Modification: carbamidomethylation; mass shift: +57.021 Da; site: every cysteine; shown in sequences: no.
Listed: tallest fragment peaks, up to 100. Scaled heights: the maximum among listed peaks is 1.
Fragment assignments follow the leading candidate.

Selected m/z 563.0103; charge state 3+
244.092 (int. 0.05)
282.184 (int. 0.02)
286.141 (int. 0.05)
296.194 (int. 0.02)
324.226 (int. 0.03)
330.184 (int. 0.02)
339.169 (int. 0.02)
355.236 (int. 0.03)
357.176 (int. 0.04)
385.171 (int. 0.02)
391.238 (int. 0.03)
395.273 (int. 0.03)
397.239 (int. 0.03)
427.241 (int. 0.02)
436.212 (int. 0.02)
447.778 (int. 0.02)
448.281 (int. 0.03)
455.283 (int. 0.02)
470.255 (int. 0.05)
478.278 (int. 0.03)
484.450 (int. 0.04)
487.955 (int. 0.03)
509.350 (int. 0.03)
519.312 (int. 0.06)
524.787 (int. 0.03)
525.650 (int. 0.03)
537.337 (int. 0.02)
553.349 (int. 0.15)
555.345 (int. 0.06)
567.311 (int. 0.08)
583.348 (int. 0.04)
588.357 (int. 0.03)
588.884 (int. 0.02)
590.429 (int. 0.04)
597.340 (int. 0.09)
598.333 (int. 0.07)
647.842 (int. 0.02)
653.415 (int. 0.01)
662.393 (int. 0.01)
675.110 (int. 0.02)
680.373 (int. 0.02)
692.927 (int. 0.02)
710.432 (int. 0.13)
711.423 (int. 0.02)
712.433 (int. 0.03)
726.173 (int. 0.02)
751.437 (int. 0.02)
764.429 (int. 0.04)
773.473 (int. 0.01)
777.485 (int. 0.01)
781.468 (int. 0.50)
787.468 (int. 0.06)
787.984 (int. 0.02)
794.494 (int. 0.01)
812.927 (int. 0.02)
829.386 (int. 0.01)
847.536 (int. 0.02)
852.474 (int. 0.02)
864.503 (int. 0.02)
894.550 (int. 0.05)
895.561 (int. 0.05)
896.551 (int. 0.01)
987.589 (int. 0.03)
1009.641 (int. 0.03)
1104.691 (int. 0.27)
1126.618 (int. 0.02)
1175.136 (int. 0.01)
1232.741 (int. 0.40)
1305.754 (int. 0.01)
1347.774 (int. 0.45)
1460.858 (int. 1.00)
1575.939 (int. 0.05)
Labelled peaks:
y4: 597.340
y5: 710.432
y6: 781.468
y6++: 391.238
y7: 894.550
y7++: 447.778
y9: 1104.691
y10++: 588.357
y11: 1232.741
y12: 1347.774
y13: 1460.858
y14++: 787.468
b4: 455.283
b6: 583.348
y6-NH3: 764.429
b7-H2O: 662.393
b13-H2O++: 712.433
a6: 555.345
int DGA: 244.092
int LDG: 286.141
int PLI: 324.226
int LDGA: 357.176
y7 isotope: 895.561
Hits:
  LLLDGAPLIAIHK(+86.04)AR, probability 90%
Modifications: hydroxyisobutyrylation on K13
Elemental formula: C78H135N21O20
Calculated monoisotopic mass: 1686.0192 Da
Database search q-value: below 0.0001
Protein match: Haloacid dehalogenase-like hydrolase domain-containing protein 2 (Hdhd2, Q3UGR5)
Species: Mus musculus

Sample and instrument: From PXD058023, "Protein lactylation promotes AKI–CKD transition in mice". The material is from Mus musculus. Proteins were digested with trypsin. Acquisition instrument: timsTOF Pro. Multiply charged fragments may be listed at their singly charged m/z, since the data were charge-deconvoluted.